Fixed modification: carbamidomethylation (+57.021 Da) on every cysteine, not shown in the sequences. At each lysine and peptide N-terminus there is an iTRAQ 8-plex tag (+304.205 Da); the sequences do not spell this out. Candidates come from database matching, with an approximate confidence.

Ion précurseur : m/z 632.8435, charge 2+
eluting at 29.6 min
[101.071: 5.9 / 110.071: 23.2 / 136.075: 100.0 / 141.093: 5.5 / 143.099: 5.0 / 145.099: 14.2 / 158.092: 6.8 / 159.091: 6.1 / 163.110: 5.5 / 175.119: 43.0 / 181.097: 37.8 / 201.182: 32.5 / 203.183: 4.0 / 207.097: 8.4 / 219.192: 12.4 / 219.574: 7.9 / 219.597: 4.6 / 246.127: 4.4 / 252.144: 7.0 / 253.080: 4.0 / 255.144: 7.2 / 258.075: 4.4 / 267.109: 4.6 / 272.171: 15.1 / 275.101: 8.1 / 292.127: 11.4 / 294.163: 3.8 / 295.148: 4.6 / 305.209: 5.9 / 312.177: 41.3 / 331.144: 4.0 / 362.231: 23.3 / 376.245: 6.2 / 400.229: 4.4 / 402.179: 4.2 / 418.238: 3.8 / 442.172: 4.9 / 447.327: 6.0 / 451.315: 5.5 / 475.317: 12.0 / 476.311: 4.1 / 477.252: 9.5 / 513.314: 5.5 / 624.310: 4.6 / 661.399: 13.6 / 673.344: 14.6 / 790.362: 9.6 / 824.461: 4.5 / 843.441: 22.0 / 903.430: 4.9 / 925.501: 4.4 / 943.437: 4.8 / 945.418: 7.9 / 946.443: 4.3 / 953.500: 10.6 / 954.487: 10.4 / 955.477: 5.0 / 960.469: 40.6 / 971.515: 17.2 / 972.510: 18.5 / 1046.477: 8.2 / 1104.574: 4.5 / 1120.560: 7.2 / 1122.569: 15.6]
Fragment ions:
m/z 136.075: immonium Y
m/z 175.119: y1
m/z 312.177: y2
m/z 362.231: b1
m/z 110.071: immonium H
m/z 661.399: b3
m/z 475.317: b2
m/z 953.500: b5
m/z 790.362: y5
m/z 158.092: y1-NH3
m/z 159.091: immonium W
m/z 447.327: a2
m/z 295.148: y2-NH3
m/z 267.109: int. EH
m/z 824.461: b4
m/z 925.501: a5
Assignment: GIWYEHR, probability 99%
PTMs: only the fixed ones | Elemental formula: C52[13C]7H85N16[15N]O14 | Theoretical neutral mass: 1263.6667 Da | Matched intensity: 41% | Bonds covered: 6 of 6 | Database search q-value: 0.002 | Neutral mass: 1263.672 Da

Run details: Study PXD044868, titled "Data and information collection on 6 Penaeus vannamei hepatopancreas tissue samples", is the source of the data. Source organism: Penaeus vannamei. Sample details: material: hepatopancreas; treatment: white spot syndrome virus infection; time: 12 h post infection. The peptides come from proteins digested with trypsin. The mass spectrometer was Q Exactive HF.